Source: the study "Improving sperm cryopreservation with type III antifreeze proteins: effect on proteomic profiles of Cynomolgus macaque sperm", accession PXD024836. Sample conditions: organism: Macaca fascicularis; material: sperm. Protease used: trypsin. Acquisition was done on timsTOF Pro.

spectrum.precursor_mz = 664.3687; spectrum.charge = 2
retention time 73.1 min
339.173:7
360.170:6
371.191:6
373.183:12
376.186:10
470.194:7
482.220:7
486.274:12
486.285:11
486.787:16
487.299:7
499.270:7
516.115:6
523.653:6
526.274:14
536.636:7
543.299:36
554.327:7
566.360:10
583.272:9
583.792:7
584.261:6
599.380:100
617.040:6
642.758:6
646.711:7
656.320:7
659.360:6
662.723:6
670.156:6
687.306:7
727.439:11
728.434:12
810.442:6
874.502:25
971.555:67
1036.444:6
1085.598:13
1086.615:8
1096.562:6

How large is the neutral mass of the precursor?
It is 1326.723 Da, since (m/z − 1.00728) × 2 gives that value.

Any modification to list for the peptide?
Negative.

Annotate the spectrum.
ion	m/z
PFQ internal	373.183
y8++	486.285
y9++	543.299
b5-H2O	583.272
b5-NH3	584.261
y5	599.380
y6	727.439
y7	874.502
y8	971.555
y9	1085.598

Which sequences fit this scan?
EINPFQPLITR
Chance of being right: 99%